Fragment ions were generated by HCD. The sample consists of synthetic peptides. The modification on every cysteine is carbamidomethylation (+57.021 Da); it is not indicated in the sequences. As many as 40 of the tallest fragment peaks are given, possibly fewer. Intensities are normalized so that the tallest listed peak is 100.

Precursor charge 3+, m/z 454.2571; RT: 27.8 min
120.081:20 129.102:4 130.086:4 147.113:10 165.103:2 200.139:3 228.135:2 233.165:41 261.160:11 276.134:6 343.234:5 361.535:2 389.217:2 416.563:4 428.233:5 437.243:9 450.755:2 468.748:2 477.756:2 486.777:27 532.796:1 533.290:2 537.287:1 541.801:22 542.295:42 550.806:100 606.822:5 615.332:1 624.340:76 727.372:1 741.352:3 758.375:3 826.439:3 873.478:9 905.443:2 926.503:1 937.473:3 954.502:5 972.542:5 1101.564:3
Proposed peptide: LFQVSERASPVK
Estimated probability: 99%
Elemental formula: C61H101N17O18 | Error: -1.2 ppm | Measured neutral mass: 1359.749 Da | Residues whose order the peaks leave open: S5-S9, P10-V11
Identified fragments: {"550.806": "y10(2+)", "624.340": "y11(2+)", "542.295": "y10-17(2+)", "233.165": "a2", "486.777": "y9(2+)", "541.801": "y10-18(2+)", "120.081": "imm(F)", "261.160": "b2", "147.113": "y1", "873.478": "y8", "437.243": "y8(2+)", "276.134": "int FQ", "972.542": "y9", "343.234": "y3", "428.233": "y8-18(2+)", "130.086": "y1-17", "129.102": "y1-18", "416.563": "y11(3+)", "200.139": "int QV-28", "389.217": "b3", "228.135": "int QV", "615.332": "y11-18(2+)"}